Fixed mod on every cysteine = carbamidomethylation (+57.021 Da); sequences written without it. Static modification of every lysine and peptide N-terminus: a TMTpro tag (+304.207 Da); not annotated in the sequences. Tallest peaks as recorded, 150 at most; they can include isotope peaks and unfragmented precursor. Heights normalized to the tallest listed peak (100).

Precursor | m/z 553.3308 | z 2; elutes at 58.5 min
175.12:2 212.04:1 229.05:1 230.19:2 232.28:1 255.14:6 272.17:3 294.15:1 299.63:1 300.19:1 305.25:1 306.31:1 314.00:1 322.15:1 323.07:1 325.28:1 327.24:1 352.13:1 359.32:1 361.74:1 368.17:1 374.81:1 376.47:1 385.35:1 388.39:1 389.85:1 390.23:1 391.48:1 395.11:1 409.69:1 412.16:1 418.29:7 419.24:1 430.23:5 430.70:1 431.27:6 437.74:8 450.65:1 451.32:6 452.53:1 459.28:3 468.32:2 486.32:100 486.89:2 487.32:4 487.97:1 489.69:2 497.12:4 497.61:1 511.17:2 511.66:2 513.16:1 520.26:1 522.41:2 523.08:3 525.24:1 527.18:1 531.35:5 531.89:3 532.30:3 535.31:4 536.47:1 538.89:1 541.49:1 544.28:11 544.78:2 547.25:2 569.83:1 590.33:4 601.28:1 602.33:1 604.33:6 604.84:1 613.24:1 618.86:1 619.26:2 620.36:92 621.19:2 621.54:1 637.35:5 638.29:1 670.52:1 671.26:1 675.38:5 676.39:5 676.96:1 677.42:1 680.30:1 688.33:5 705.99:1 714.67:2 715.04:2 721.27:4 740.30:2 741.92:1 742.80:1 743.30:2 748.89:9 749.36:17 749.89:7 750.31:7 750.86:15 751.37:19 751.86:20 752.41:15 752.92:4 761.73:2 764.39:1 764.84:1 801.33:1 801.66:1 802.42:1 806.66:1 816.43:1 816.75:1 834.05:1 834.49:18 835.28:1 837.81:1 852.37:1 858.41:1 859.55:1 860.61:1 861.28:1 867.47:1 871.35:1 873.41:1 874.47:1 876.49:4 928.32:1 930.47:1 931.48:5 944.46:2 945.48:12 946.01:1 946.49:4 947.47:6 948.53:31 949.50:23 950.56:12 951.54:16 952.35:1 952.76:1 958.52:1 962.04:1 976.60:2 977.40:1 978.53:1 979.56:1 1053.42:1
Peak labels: 272.17: y2 +PR, 486.32: y4 +TL, 688.33: y6 +SD, 418.29: b1 +L, 620.36: b3 +SD, 721.27: b4 +T, 834.49: b5 +L, 931.48: b6 +P, 255.14: y2-NH3, 544.28: prec-H2O++, 419.24: b1 isotope, 621.19: b3 isotope
What it could be:
1) LSDTLPR (almost certain)
Source protein: Viral protein TPX (KY5_3329c, A0A291QA24) | Neutral mass: 1104.647 Da

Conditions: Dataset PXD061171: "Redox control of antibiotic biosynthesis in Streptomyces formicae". Sample source (organism): Streptomyces formicae. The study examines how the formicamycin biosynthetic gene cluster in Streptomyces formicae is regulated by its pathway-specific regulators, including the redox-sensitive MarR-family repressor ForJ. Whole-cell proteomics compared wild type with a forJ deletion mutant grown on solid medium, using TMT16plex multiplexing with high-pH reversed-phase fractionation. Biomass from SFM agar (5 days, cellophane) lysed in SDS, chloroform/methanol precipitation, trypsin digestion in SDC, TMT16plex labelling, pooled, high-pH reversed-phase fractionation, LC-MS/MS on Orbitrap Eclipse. Digestion was done with trypsin. Mass spectrometer: Orbitrap Eclipse. Fragmentation method: CID. Fragment m/z values are accurate only to about 0.5.